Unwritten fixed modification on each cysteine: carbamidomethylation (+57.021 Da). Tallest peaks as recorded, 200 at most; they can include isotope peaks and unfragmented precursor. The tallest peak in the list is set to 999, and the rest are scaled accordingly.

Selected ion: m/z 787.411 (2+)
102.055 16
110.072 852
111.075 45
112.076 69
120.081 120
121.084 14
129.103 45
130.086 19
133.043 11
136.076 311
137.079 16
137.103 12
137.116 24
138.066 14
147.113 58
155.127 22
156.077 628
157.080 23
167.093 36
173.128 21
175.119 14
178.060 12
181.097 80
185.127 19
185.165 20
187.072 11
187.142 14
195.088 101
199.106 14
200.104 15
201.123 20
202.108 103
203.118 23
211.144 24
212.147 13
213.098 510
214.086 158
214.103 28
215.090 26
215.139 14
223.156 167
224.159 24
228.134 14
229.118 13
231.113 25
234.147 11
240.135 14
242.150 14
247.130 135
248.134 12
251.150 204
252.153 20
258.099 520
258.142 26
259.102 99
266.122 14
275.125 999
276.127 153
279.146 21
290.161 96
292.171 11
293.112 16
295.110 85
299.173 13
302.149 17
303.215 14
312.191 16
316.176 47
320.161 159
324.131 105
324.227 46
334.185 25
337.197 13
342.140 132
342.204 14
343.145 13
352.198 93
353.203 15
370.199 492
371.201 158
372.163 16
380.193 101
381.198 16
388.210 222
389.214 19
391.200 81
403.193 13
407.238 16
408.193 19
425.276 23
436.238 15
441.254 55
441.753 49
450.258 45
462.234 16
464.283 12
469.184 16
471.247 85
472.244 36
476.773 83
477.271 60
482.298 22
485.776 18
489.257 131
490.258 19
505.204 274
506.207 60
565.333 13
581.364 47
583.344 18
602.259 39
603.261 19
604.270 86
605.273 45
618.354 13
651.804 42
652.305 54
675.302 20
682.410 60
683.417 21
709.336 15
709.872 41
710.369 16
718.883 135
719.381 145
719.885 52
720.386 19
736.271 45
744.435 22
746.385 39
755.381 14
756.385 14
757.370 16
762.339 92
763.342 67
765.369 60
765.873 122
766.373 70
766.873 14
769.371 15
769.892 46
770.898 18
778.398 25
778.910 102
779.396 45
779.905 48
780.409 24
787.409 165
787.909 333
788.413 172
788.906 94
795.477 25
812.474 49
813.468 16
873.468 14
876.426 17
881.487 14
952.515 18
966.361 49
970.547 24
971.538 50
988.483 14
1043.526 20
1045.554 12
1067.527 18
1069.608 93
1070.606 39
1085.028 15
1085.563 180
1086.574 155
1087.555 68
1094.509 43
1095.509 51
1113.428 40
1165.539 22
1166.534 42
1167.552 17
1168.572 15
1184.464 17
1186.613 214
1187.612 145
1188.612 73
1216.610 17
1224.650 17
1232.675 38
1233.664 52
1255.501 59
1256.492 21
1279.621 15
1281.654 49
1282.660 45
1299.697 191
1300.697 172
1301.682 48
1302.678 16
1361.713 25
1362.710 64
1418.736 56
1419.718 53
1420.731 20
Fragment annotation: 156.077 = y1, 213.098 = y2, 342.140 = y3, 505.204 = y4, 604.270 = y5, 675.302 = y6, 762.339 = y7, 1085.563 = y10, 1186.613 = y11, 1299.697 = y12, 718.883 = y13²⁺, 275.125 = b2, 388.210 = b3, 489.257 = b4, 812.474 = b7, 450.258 = b8²⁺, 970.547 = b9, 485.776 = b9²⁺, 1069.608 = b10, 1232.675 = b11, 1361.713 = b12, 1418.736 = b13, 709.872 = b13²⁺, 138.066 = y1-H2O, 195.088 = y2-H2O, 324.131 = y3-H2O, 370.199 = b3-H2O, 471.247 = b4-H2O, 881.487 = b8-H2O, 441.254 = b8-H2O²⁺, 476.773 = b9-H2O²⁺, 247.130 = a2, 778.398 = prec-H2O²⁺, 787.409 = prec²⁺, 173.128 = int(LS-CO), 181.097 = int(TP-H2O), 187.072 = int(EG), 187.142 = int(IT-CO), 199.106 = int(TP), 201.123 = int(LS), 211.144 = int(PL), 215.139 = int(IT), 223.156 = int(HI-CO), 240.135 = int(SAV-H2O), 251.150 = int(HI), 258.142 = int(SAV), 293.112 = int(YE), 312.191 = int(ITP), 324.227 = int(PLL), 334.185 = int(HIT-H2O), 352.198 = int(HIT), 425.276 = int(ITPL), 482.298 = int(PLLSA), 581.364 = int(PLLSAV), 102.055 = immonium E, 110.072 = immonium H, 136.076 = immonium Y, 111.075 = immonium H iso1, 137.079 = immonium Y iso1, 157.080 = y1 iso1, 214.103 = y2 iso1, 224.159 = int(HI-CO) iso1, 248.134 = a2 iso1, 252.153 = int(HI) iso1, 276.127 = b2 iso1, 343.145 = y3 iso1, 353.203 = int(HIT) iso1, 371.201 = b3-H2O iso1, 389.214 = b3 iso1, 441.753 = b8-H2O²⁺ iso1, 477.271 = b9-H2O²⁺ iso1, 490.258 = b4 iso1, 506.207 = y4 iso1, 605.273 = y5 iso1, 710.369 = b13²⁺ iso1, 719.381 = y13²⁺ iso1, 719.885 = y13²⁺ iso2, 720.386 = y13²⁺ iso3, 763.342 = y7 iso1, 1070.606 = b10 iso1, 1086.574 = y10 iso1, 1187.612 = y11 iso1, 1188.612 = y11 iso2, 1300.697 = y12 iso1
Candidates, best first: {"HHITPLLSAVYEGH": "confident, 99%"}
Modifications: none
Monoisotopic mass: 1572.8049 Da
Share of listed intensity explained: 64%
Bond coverage: 11 of 13
Protein: Myotrophin (MTPN, P58546)
Position in protein: 67-80
Organism: Homo sapiens
Observed mass: 1572.807 Da
Residues whose order the peaks leave open: P5-L7

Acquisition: The sample was taken from Homo sapiens. Experimental condition: material: formalin-fixed paraffin-embedded tumor tissue; clinical group: diffuse large B-cell lymphoma; mixed: patient tumor and super-SILAC cell line standard; extract: tryptic peptides, strong anion exchange fractionation. The experiment used HCD for fragmentation.